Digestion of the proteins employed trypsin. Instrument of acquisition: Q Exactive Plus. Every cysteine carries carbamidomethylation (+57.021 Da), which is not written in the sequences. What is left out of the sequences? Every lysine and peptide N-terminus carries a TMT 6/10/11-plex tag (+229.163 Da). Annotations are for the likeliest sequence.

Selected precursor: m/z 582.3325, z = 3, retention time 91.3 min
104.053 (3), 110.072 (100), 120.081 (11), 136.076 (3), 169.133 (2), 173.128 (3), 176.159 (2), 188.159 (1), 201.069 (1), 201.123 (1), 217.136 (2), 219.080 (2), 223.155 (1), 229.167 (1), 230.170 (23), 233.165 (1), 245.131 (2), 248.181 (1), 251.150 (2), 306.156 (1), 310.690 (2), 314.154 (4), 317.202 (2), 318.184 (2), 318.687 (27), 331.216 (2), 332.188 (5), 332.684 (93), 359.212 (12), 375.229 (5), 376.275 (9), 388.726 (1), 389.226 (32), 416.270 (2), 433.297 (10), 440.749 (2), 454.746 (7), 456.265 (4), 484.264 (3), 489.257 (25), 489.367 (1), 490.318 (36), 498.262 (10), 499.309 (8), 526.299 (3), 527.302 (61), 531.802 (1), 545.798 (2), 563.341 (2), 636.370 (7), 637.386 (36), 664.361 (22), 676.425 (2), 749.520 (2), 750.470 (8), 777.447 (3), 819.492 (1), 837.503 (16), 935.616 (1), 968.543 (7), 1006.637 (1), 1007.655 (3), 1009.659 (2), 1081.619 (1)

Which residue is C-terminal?
K = lysine.

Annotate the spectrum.
ion	m/z
immonium M	104.053
immonium H	110.072
immonium F	120.081
int. SL-CO	173.128
int. MS-H2O	201.069
int. SL	201.123
int. LM-CO	217.136
int. MS	219.080
int. HL-CO	223.155
tag ion	230.170
int. LM	245.131
int. HL	251.150
int. PAH	306.156
a(1)	331.216
b(4) 2+	332.684
b(1)	359.212
y(1)	376.275
b(5) 2+	389.226
y(2)-NH3	416.270
y(2)	433.297
b(6) 2+	454.746
b(2)	456.265
b(7)-H2O 2+	489.257
y(3)	490.318
b(7) 2+	498.262
a(3)	499.309
b(3)	527.302
b(8)-H2O 2+	545.798
a(4)	636.370
y(4)	637.386
b(4)	664.361
y(5)	750.470
b(5)	777.447
y(6)-H2O	819.492
y(6)	837.503
y(7)	968.543
y(8)	1081.619

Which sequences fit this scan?
EPAHLMSLFGGK
Conf.: secure, 99%
Other contenders: none found

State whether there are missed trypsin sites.
Count: 0.

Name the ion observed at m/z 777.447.
That peak, m/z 777.447, is b(5): the first 5 residues (EPAHL), charge 1+.

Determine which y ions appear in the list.
y1, y2, y3, y4, y5, y6, y7 and y8.